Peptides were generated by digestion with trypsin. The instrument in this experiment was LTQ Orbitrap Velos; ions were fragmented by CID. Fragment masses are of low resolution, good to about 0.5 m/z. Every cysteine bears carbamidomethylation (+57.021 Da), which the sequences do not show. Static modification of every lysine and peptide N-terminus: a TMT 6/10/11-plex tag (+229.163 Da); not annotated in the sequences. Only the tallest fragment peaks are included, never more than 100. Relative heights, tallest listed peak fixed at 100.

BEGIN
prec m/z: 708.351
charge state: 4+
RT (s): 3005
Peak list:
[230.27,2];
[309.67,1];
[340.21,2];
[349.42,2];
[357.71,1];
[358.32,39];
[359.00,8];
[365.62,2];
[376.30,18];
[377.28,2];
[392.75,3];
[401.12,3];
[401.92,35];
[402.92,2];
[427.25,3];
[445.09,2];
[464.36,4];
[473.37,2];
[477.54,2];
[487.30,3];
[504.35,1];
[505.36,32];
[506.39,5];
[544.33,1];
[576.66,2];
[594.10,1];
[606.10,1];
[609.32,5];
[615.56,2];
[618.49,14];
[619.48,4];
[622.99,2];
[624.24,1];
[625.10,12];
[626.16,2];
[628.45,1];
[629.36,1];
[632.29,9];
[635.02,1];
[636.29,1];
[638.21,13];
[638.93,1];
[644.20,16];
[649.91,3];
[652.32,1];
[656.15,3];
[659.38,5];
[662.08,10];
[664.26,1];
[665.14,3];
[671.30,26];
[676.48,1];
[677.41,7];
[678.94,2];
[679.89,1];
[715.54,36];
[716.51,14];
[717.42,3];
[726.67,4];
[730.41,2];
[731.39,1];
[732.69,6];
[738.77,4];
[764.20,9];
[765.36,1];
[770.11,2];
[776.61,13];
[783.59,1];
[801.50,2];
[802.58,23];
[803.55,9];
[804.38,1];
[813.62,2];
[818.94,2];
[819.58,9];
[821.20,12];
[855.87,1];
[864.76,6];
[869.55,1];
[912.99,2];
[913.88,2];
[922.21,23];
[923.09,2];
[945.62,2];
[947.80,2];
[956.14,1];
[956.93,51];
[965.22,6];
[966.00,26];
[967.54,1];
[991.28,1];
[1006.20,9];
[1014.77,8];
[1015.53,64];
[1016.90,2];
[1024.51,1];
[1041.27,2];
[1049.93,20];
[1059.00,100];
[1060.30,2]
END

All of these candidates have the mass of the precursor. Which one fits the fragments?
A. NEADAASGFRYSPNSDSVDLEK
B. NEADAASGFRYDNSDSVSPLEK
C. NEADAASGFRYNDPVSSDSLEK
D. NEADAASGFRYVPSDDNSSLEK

Answer: B (NEADAASGFRYDNSDSVSPLEK).

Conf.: almost certain
Marked peaks: 358.32 -> y1-H2O or y4^2+, 376.30 -> y1, 377.28 -> y1 13C, 401.92 -> y5^2+, 487.30 -> y2-H2O, 505.36 -> y2, 506.39 -> y2 13C, 618.49 -> y3, 619.48 -> y3 13C, 625.10 -> b10^2+, 659.38 -> b4, 715.54 -> y4, 716.51 -> y4 13C, 730.41 -> b5, 731.39 -> b5 13C, 764.20 -> b12^2+, 802.58 -> y5, 803.55 -> y5 13C, 821.20 -> b13^2+, 912.99 -> b15-H2O^2+, 922.21 -> b15^2+, 1006.20 -> b17-H2O^2+